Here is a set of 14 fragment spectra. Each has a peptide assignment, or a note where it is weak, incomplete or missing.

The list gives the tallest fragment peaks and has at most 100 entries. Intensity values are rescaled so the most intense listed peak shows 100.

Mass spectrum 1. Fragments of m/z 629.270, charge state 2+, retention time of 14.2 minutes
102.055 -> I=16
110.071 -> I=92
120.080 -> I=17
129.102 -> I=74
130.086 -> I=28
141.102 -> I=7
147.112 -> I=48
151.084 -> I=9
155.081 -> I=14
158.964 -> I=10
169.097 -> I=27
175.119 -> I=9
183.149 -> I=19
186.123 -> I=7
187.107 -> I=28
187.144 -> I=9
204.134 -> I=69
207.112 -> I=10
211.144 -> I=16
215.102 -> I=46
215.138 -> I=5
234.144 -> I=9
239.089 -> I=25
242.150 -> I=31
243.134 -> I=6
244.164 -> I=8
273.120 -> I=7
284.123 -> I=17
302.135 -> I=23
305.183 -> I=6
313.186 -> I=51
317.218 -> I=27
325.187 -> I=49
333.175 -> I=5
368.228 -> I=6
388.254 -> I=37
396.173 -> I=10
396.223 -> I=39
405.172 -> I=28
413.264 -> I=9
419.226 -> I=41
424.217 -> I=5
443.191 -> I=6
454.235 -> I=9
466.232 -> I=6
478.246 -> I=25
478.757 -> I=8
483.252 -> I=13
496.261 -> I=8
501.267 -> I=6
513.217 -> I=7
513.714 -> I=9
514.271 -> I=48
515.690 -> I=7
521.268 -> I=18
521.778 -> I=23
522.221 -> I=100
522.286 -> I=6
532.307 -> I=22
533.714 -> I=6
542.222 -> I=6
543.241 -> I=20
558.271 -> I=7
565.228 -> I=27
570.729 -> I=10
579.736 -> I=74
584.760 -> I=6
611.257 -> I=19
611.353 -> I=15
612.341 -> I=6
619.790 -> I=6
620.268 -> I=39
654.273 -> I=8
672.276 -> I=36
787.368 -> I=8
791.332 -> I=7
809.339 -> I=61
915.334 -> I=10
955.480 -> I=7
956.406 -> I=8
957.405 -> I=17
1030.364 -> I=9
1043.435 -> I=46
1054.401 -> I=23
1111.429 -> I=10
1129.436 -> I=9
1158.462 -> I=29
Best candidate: VDSFHESTEGK plus a sodium ion in place of a proton (+21.982 Da), site not determined, probability 90%
Interpreted peaks: 102.055: immonium E, 110.071: immonium H, 120.080: immonium F, 129.102: y1-H2O, 130.086: y1-NH3, 147.112: y1, 186.123: y2-H2O, 187.107: a2, 204.134: y2, 215.102: b2, 284.123: b3-H2O, 302.135: b3, 396.173: y7-H2O 2+, 405.172: y7 2+, 443.191: b8-H2O 2+, 513.217: y9-H2O 2+, 513.714: y9-NH3 2+, 522.221: y9 2+, 543.241: y5, 570.729: y10-H2O 2+, 579.736: y10 2+, 620.268: precursor-H2O 2+, 654.273: y6-H2O, 672.276: y6, 791.332: y7-H2O, 809.339: y7, 956.406: y8, 1043.435: y9, 1054.401: b9, 1111.429: b10, 1158.462: y10

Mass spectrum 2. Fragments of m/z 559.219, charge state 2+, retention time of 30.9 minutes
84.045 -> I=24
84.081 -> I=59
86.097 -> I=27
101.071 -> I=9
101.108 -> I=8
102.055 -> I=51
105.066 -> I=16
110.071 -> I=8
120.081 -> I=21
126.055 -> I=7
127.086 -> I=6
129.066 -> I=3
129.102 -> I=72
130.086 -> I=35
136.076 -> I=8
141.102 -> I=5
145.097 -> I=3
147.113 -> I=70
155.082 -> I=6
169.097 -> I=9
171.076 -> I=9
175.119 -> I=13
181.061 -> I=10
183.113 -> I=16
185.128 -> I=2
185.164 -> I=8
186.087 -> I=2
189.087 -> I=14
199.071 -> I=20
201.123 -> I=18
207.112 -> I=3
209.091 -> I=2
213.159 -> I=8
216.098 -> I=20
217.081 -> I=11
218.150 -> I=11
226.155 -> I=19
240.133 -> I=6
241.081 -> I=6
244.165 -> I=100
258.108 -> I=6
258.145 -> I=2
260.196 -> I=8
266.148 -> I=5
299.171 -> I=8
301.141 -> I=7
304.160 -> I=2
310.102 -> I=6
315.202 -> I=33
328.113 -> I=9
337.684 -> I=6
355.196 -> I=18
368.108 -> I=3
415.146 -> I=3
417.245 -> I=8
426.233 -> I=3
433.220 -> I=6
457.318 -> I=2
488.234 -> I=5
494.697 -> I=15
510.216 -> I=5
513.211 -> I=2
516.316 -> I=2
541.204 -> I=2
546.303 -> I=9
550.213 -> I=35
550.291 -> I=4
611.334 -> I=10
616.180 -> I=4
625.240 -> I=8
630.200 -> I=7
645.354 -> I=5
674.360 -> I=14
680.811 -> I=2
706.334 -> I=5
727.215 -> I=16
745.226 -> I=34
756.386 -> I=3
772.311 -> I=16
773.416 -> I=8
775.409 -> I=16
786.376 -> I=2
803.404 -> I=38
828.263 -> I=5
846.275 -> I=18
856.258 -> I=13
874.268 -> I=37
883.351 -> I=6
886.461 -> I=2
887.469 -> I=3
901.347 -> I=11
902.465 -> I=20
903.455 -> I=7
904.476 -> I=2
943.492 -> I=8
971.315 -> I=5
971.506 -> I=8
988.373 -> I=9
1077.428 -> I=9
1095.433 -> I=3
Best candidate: ESEFDDEPK with a sodium ion in place of a proton (+21.982 Da); the site is not settled, probability 90%
Interpreted peaks: 84.045: immonium E-H2O, 84.081: immonium K-NH3, 101.108: immonium K, 102.055: a1, 120.081: immonium F, 129.102: y1-H2O, 130.086: y1-NH3, 147.113: y1, 189.087: a2, 199.071: b2-H2O, 217.081: b2, 226.155: y2-H2O, 244.165: y2, 328.113: b3-H2O, 355.196: y3-H2O, 488.234: y4, 494.697: y8 2+, 550.213: precursor-H2O 2+, 625.240: y5, 630.200: b5, 727.215: b6-H2O, 745.226: b6, 772.311: y6, 846.275: a7, 856.258: b7-H2O, 874.268: b7, 901.347: y7, 971.315: b8

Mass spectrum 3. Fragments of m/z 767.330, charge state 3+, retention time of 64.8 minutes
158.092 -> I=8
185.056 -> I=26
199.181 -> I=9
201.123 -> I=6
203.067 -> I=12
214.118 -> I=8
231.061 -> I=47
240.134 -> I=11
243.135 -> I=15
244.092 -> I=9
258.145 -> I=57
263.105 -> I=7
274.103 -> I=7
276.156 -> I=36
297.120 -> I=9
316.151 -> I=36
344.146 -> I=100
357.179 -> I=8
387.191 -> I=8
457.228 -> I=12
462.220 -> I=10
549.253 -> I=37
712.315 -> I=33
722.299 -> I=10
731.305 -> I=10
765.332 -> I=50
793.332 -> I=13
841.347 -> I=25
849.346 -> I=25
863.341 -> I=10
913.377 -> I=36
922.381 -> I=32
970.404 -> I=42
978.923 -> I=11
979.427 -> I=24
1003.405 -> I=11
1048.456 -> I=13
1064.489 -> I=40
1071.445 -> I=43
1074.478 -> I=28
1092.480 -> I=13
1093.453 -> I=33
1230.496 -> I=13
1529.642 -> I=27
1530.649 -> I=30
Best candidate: DDIIENAPTTHTEEYSGEEK and a sodium ion in place of a proton (+21.982 Da), position not fixed by the fragments, probability 90%
Interpreted peaks: 203.067: a2, 231.061: b2, 258.145: y2-H2O, 274.103: int(SGE), 276.156: y2, 316.151: a3, 344.146: b3, 387.191: y3-H2O, 457.228: b4, 462.220: y4, 549.253: y5, 712.315: y6, 722.299: b6, 793.332: b7, 841.347: y7, 913.377: y16-H2O 2+, 922.381: y16 2+, 970.404: y8, 978.923: y17 2+, 979.427: y17 2+ M+1, 1064.489: a10, 1071.445: y9, 1074.478: b10-H2O, 1092.480: b10

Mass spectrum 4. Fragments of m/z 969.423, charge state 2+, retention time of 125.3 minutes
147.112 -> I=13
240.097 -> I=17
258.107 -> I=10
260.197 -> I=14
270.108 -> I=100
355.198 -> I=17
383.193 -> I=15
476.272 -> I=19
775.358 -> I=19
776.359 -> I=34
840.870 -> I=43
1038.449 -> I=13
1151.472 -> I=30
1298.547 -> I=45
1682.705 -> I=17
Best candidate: EQPGDLFNEDW(+15.99)DSELK, probability 35%
Interpreted peaks: 147.112: y1, 240.097: b2-H2O, 258.107: b2, 260.197: y2, 270.108: int(PGD), 383.193: int(PGDL), 476.272: y4, 775.358: y6-H2O, 840.870: y14 2+, 1151.472: y9, 1298.547: y10

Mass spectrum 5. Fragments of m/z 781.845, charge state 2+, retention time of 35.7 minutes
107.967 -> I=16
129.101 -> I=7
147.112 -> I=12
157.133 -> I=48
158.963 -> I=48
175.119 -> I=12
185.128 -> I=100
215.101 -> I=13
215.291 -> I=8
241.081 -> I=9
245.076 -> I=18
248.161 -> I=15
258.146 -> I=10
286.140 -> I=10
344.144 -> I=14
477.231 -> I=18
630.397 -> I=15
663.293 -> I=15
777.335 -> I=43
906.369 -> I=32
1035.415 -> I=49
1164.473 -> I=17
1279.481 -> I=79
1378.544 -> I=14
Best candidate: LAVDEEENADNN(+0.98)TK, probability 75%; or LAVDEEENADN(+0.98)NTK, probability 20%
These differ only in where the modification sits.
Interpreted peaks (first sequence): 129.101: y1-H2O, 147.112: y1, 157.133: a2, 185.128: b2, 215.101: int(VD), 245.076: int(DE), 248.161: y2, 286.140: int(AVD), 344.144: int(VDE), 477.231: y4, 663.293: y6, 777.335: y7, 906.369: y8, 1035.415: y9, 1164.473: y10, 1279.481: y11, 1378.544: y12

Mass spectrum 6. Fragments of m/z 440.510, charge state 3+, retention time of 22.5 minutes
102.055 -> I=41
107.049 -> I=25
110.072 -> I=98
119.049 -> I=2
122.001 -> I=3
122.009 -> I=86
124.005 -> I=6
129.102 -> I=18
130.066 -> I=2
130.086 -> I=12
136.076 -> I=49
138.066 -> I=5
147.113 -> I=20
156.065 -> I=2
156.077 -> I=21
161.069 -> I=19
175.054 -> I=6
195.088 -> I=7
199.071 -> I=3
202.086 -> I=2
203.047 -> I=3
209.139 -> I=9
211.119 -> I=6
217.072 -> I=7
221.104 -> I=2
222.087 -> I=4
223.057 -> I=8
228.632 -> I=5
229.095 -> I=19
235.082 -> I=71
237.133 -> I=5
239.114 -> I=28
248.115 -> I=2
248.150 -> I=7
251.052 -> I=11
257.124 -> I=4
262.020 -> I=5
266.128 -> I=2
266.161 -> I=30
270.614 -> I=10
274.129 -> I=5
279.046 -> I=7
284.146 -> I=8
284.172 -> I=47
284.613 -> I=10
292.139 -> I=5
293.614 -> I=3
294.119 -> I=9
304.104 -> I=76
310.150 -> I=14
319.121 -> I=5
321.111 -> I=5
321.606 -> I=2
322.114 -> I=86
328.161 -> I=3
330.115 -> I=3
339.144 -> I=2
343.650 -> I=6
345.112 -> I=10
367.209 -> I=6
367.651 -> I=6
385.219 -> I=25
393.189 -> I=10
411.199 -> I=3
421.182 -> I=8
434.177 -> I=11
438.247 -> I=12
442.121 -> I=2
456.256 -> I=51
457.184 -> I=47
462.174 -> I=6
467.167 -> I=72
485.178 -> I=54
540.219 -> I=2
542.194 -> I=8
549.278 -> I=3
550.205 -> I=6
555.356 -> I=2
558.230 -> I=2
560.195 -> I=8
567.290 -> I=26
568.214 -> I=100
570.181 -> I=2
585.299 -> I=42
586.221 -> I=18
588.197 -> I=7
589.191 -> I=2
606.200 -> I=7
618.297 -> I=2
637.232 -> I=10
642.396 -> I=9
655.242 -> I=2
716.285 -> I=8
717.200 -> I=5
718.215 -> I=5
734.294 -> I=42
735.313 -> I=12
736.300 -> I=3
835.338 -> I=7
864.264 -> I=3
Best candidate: HN(-17.03)SYTC(+45.99)EATHK, probability 75%
Interpreted peaks: 102.055: immonium E, 110.072: immonium H, 129.102: y1-H2O, 130.086: y1-NH3, 136.076: immonium Y, 147.113: y1, 211.119: int(TH-CO), 217.072: b2-H2O, 221.104: int(TH-H2O), 223.057: int(TC(+45.99)-CO), 228.632: y4 2+, 235.082: b2, 239.114: int(TH), 251.052: int(TC(+45.99)), 266.161: y2-H2O, 279.046: int(C(+45.99)E), 284.146: y5-H2O 2+, 284.172: y2, 284.613: b5-H2O 2+, 292.139: int(ATH-H2O), 293.614: b5 2+, 294.119: a3, 304.104: b3-H2O, 310.150: int(ATH), 322.114: b3, 367.209: y3-H2O, 367.651: y6 2+, 385.219: y3, 438.247: y4-H2O, 456.256: y4, 457.184: a4, 467.167: b4-H2O, 485.178: b4, 558.230: a5, 567.290: y5-H2O, 568.214: b5-H2O, 585.299: y5, 586.221: b5, 716.285: y6-H2O, 734.294: y6, 835.338: y7, 864.264: b7

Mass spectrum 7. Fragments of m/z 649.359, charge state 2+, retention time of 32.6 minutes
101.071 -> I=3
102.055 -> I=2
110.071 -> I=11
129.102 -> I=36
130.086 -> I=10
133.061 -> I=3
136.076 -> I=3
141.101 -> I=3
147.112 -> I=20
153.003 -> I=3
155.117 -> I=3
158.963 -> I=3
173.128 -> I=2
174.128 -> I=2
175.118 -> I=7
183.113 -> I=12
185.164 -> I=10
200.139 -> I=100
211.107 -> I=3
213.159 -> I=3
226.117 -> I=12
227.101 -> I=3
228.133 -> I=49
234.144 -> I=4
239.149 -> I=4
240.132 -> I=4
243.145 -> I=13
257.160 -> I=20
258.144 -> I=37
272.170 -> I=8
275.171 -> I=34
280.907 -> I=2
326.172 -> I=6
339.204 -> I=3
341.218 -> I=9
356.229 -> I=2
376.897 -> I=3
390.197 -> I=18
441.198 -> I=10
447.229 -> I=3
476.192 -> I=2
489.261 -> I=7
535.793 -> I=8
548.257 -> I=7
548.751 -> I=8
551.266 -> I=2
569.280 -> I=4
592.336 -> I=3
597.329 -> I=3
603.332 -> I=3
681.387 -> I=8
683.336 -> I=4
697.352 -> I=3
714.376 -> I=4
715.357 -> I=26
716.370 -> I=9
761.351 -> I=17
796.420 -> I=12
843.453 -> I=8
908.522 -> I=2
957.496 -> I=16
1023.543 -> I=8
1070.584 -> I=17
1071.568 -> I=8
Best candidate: NILNKPEVN(+0.98)QK, probability 99%
Interpreted peaks: 101.071: immonium Q, 102.055: immonium E, 129.102: y1-H2O, 130.086: y1-NH3, 147.112: y1, 200.139: a2, 211.107: b2-NH3, 227.101: int(PE), 228.133: b2, 243.145: int(NK), 257.160: y2-H2O, 258.144: y2-NH3, 275.171: y2, 326.172: int(PEV), 341.218: b3, 356.229: int(LNK), 390.197: y3, 441.198: int(PEVN(+0.98)), 489.261: y4, 535.793: y9 2+, 592.336: y10 2+, 697.352: y6-H2O, 715.357: y6, 843.453: y7, 908.522: b8, 957.496: y8, 1023.543: b9, 1070.584: y9

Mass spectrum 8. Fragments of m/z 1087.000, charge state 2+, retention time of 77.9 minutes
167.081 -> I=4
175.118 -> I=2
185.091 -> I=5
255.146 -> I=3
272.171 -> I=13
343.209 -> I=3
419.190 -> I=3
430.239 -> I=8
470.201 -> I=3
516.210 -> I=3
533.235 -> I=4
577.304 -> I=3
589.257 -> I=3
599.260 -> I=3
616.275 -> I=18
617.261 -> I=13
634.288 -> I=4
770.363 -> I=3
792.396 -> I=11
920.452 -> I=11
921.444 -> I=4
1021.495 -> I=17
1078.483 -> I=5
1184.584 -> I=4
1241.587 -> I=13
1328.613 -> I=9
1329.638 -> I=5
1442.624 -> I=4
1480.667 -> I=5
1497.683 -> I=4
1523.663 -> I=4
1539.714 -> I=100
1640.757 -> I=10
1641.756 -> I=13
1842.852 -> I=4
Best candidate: PSFSNTPNSGYTQSQFSAPR, probability 99%
Interpreted peaks: 167.081: b2-H2O, 175.118: y1, 185.091: b2, 255.146: y2-NH3, 272.171: y2, 343.209: y3, 419.190: b4, 430.239: y4, 516.210: b5-NH3, 533.235: b5, 577.304: y5, 616.275: b6-H2O, 617.261: b6-NH3, 634.288: b6, 770.363: y14 2+, 792.396: y7, 920.452: y8, 1021.495: y9, 1078.483: precursor-NH3 2+, 1241.587: y11, 1328.613: y12, 1539.714: y14, 1640.757: y15, 1641.756: y15 M+1

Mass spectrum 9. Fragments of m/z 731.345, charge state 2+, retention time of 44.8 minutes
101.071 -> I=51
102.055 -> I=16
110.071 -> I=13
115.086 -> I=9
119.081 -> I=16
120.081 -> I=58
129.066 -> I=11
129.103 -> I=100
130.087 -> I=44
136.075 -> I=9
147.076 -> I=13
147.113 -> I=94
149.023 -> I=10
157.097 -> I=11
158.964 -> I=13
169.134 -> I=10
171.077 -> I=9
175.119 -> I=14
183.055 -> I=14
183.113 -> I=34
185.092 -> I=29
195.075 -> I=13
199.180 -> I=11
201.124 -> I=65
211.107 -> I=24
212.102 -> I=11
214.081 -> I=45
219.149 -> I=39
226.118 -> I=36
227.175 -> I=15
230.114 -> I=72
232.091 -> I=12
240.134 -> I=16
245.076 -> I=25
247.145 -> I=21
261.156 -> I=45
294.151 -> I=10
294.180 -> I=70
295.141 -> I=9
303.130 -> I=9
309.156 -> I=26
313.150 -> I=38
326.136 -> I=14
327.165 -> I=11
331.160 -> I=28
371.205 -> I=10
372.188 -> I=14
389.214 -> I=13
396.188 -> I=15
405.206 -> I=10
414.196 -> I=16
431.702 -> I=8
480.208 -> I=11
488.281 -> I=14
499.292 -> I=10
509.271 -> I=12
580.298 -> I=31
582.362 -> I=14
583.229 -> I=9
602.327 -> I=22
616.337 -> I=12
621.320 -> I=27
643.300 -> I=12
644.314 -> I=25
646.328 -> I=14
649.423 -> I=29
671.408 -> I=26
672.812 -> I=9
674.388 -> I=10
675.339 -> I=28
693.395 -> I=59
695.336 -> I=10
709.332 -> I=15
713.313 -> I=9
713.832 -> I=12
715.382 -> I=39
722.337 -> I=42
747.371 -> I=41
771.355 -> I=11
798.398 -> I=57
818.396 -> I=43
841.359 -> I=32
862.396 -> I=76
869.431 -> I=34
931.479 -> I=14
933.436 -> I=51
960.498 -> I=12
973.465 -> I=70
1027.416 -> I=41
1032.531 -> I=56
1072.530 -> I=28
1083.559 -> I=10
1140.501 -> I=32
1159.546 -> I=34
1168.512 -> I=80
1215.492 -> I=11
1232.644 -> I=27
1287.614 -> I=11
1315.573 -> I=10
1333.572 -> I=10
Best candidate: SSGASVTTQPTEFK + a sodium ion in place of a proton (+21.982 Da) (site open), probability 90%
Interpreted peaks: 101.071: immonium Q, 120.081: immonium F, 129.103: y1-H2O, 130.087: y1-NH3, 147.076: a2, 147.113: y1, 214.081: b3-H2O, 232.091: b3, 294.180: y2, 303.130: b4, 309.156: int(TQP-H2O), 313.150: int(TTQ-H2O), 327.165: int(TQP), 331.160: int(TTQ), 643.300: y5, 644.314: y12 2+, 722.337: precursor-H2O 2+, 771.355: y6, 973.465: y8, 1072.530: y9, 1159.546: y10, 1168.512: b12, 1287.614: y12, 1315.573: b13

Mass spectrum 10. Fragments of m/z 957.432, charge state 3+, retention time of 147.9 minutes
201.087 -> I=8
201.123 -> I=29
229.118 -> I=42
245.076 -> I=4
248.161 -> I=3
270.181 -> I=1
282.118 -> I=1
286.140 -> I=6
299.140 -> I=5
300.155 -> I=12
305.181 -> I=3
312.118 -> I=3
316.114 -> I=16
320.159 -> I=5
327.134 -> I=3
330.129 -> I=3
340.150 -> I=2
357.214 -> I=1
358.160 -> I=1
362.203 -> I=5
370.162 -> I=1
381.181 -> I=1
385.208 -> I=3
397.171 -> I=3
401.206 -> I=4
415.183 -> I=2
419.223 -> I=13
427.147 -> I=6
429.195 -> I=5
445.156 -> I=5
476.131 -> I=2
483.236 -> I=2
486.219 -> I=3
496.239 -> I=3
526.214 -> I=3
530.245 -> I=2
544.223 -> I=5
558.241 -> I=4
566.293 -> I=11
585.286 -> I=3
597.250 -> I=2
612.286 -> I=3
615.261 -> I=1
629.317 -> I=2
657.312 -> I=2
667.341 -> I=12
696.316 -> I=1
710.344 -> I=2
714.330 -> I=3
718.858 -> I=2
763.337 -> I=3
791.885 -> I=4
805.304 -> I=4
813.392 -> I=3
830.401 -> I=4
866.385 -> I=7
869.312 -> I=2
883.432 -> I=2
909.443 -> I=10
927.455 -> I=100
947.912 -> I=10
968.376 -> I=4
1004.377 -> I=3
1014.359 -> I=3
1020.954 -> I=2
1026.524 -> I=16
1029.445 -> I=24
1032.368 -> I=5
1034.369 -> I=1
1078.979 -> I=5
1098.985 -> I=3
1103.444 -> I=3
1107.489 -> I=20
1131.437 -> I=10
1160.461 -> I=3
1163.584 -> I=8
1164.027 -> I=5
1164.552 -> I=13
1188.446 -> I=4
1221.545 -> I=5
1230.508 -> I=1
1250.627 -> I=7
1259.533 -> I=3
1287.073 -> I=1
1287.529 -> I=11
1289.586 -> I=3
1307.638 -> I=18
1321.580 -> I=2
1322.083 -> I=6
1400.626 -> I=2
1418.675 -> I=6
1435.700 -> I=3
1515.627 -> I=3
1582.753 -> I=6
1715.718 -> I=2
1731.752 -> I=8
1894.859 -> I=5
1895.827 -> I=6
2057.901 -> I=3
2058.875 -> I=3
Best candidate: VEAEDVGVYYC(+45.99)AN(+0.98)LQELPYTFGGGTK, probability 70%; or VEAEDVGVYYC(+45.99)ANLQ(+0.98)ELPYTFGGGTK, probability 20%
These differ only in where the modification sits.
Interpreted peaks (first sequence): 201.087: int(EA), 201.123: a2, 229.118: b2, 245.076: int(ED), 248.161: y2, 299.140: int(YY-CO), 300.155: b3, 305.181: y3, 312.118: int(EAE-H2O), 316.114: int(AED), 320.159: int(GVY), 327.134: int(YY), 330.129: int(EAE), 362.203: y4, 415.183: int(AEDV), 419.223: y5, 429.195: b4, 445.156: int(EAED), 476.131: int(YYC(+45.99)), 486.219: int(N(+0.98)LQE), 526.214: b5-H2O, 544.223: b5, 566.293: y6, 585.286: y11 2+, 667.341: y7, 830.401: y8, 909.443: y9-H2O, 927.455: y9, 1107.489: b10-H2O, 1164.027: y21 2+, 1221.545: y22 2+, 1321.580: y24 2+, 1322.083: y24 2+ M+1

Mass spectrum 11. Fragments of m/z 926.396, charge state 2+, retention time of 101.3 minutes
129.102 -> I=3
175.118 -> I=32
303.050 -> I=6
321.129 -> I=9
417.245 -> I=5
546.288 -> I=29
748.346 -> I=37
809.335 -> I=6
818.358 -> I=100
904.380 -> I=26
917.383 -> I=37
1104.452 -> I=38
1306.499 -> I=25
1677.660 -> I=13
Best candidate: TDASSASSFLDSDELER with a sodium ion in place of a proton (+21.982 Da) (unlocalised), probability 40%
Interpreted peaks: 175.118: y1, 417.245: y3, 546.288: y4, 748.346: y6, 917.383: precursor-H2O 2+, 1104.452: b11, 1306.499: b13, 1677.660: b16

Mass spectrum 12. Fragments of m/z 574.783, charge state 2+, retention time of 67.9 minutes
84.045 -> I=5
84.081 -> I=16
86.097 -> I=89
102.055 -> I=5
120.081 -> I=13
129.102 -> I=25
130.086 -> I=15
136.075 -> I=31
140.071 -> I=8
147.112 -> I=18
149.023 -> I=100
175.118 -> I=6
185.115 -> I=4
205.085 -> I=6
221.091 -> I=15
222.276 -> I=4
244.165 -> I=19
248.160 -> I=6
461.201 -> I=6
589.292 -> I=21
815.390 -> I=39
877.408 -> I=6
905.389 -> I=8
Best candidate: YGIPEPPEPK, carrying a sodium ion in place of a proton (+21.982 Da) at an undetermined site, probability 90%
Interpreted peaks: 84.045: immonium E-H2O, 84.081: immonium K-NH3, 86.097: immonium L/I, 102.055: immonium E, 129.102: y1-H2O, 130.086: y1-NH3, 136.075: immonium Y, 147.112: y1, 221.091: b2, 244.165: y2, 589.292: y5, 815.390: y7, 877.408: a8, 905.389: b8

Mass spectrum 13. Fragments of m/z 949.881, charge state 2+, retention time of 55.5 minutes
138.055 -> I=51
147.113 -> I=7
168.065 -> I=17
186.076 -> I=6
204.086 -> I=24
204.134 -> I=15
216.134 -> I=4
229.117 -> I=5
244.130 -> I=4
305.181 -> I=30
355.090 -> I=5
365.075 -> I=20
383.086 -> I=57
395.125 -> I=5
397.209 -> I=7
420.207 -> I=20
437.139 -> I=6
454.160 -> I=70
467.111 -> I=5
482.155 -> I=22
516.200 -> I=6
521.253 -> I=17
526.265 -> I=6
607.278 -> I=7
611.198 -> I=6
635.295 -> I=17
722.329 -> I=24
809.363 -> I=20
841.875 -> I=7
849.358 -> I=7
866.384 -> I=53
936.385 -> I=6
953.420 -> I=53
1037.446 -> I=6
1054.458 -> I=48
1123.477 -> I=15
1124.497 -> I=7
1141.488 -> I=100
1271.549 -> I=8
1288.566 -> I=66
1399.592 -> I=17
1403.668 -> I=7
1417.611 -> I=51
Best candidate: SC(+47.98)SGVEFSTSGSSNTDTGK, probability 85%
Interpreted peaks: 147.113: y1, 204.134: y2, 229.117: int(VE), 244.130: int(SGV), 305.181: y3, 355.090: a4, 365.075: b4-H2O, 383.086: b4, 395.125: int(C(+47.98)SGV), 420.207: y4, 454.160: a5, 482.155: b5, 521.253: y5, 611.198: b6, 635.295: y6, 722.329: y7, 809.363: y8, 849.358: y9-NH3, 866.384: y9, 936.385: y10-NH3, 953.420: y10, 1037.446: y11-NH3, 1054.458: y11, 1123.477: y12-H2O, 1141.488: y12, 1271.549: y13-NH3, 1288.566: y13, 1399.592: y14-H2O, 1417.611: y14

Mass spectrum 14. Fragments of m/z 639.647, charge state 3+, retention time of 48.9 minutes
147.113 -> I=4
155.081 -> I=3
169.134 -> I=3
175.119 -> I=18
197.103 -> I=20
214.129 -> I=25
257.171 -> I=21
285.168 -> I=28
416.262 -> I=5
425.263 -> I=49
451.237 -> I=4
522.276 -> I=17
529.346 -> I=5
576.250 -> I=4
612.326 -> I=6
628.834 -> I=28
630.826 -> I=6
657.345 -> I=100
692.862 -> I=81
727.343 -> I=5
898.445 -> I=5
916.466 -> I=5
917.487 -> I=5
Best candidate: GRAPC(+45.99)AGPSREEELAAVR via the M+2 peak, probability 99%
Interpreted peaks: 155.081: int(GP), 175.119: y1, 197.103: b2-NH3, 214.129: b2, 257.171: a3, 285.168: b3, 416.262: y4, 529.346: y5, 628.834: y11 2+, 657.345: y12 2+, 692.862: y13 2+, 916.466: y8

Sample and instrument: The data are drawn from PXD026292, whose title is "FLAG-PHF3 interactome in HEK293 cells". Sample source (organism): Homo sapiens. Sample conditions: strain: HEK293T; material: cells (anti-FLAG immunoprecipitate); treatment: empty vector control; time: 48 h after transfection; extract: glycine eluate, trypsin digest. Proteins were proteolysed with trypsin. The measurements used Q Exactive as the mass spectrometer and HCD for fragmentation.